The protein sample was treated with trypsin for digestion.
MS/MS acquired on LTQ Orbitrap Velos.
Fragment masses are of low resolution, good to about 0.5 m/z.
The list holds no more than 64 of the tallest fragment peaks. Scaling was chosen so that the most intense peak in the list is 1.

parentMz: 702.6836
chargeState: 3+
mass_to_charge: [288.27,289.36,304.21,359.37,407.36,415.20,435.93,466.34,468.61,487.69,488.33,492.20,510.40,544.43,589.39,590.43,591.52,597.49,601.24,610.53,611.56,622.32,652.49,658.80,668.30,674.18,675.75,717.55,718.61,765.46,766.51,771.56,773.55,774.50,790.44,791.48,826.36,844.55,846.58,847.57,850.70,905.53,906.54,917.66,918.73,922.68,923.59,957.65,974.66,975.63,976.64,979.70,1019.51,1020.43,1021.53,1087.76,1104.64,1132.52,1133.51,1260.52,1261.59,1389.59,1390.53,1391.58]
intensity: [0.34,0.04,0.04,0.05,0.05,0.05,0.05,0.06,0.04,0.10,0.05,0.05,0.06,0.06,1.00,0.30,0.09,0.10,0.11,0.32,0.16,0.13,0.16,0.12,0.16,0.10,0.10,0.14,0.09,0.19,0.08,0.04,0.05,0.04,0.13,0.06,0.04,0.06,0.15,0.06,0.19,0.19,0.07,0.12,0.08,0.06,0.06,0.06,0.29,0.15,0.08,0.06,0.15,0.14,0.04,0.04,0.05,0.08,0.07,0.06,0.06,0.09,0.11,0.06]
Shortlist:
1. SYRGPNDDNLGAEKPFLGR, probability 99%
Share of listed intensity explained: 53%
Cleavages seen: 9 of 18
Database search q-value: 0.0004
Neutral mass: 2105.029 Da
Assignments: 589.39: y5 | 717.55: y6 | 359.37: y6++ | 846.58: y7 | 917.66: y8 | 974.66: y9 | 487.69: y9++ | 1087.76: y10 | 601.24: y11++ | 658.80: y12++ | 850.70: y16++ | 407.36: b3 | 790.44: b7 | 905.53: b8 | 1019.51: b9 | 1132.52: b10 | 1260.52: b12 | 1389.59: b13 | 590.43: y5 13C | 791.48: b7 13C | 847.57: y7 13C | 906.54: b8 13C | 918.73: y8 13C | 975.63: y9 13C | 1133.51: b10 13C | 1261.59: b12 13C